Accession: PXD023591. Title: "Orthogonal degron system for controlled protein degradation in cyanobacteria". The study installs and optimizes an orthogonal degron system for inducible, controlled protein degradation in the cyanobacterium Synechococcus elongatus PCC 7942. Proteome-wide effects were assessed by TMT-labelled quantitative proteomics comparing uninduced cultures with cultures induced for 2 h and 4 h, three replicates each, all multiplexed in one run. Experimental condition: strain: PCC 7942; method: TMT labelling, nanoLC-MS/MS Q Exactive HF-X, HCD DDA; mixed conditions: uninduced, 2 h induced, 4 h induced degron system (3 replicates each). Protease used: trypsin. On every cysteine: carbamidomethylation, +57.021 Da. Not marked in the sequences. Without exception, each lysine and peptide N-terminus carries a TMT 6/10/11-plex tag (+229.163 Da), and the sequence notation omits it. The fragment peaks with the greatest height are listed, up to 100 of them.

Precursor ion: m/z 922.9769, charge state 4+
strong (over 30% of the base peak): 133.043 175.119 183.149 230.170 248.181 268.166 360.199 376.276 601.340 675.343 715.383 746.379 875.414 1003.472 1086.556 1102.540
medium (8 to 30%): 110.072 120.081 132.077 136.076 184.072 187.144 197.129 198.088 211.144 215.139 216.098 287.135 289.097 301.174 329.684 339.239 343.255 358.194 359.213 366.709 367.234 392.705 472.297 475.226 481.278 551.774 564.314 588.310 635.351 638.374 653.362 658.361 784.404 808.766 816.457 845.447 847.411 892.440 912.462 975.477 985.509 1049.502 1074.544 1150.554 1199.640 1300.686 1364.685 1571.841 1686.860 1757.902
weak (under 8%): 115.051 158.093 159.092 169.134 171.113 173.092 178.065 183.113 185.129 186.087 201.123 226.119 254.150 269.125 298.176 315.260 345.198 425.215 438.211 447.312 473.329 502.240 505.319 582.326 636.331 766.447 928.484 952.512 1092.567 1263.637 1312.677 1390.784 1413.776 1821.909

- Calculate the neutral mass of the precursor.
  3687.878 Da, obtained as 4 × (m/z − 1.00728).

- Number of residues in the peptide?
  A total of 34 residues.

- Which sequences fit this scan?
  1. ELEGGCQVPIGVNTAIADGTLTLTGM[+15.9949]VASLDGQR, probability 99%

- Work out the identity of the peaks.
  [(115.051, "internal-GG"), (133.043, "imm C(cam)"), (158.093, "y(1)-NH3"), (169.134, "internal-VP-CO"), (171.113, "internal-IG"), (173.092, "internal-TA"), (175.119, "y(1)"), (183.113, "internal-SL-H2O"), (183.149, "internal-PI-CO"), (185.129, "internal-AI"), (186.087, "internal-GQ"), (187.144, "internal-TL-CO"), (197.129, "internal-VP"), (198.088, "internal-NT-H2O"), (201.123, "internal-SL"), (211.144, "internal-PI"), (215.139, "internal-TL"), (216.098, "internal-NT"), (230.170, "tag ion"), (268.166, "internal-PIG"), (269.125, "internal-NTA-H2O"), (287.135, "internal-NTA"), (289.097, "internal-CQ"), (359.213, "b(1)"), (360.199, "y(3)"), (367.234, "internal-VPIG"), (472.297, "b(2)"), (475.226, "y(4)"), (481.278, "internal-PIGVN"), (582.326, "internal-PIGVNT"), (588.310, "y(5)"), (601.340, "b(3)"), (658.361, "b(4)"), (675.343, "y(6)"), (715.383, "b(5)"), (746.379, "y(7)"), (845.447, "y(8)"), (875.414, "b(6)"), (928.484, "y(9)-CH4SO"), (975.477, "a(7)"), (985.509, "y(10)-CH4SO"), (1003.472, "b(7)"), (1049.502, "y(10)"), (1074.544, "a(8)"), (1086.556, "y(11)-CH4SO"), (1102.540, "b(8)"), (1150.554, "y(11)"), (1199.640, "y(12)-CH4SO"), (1263.637, "y(12)"), (1300.686, "y(13)-CH4SO"), (1312.677, "b(10)"), (1364.685, "y(13)"), (1413.776, "y(14)-CH4SO"), (1571.841, "y(16)-CH4SO"), (1686.860, "y(17)-CH4SO"), (1757.902, "y(18)-CH4SO"), (1821.909, "y(18)")]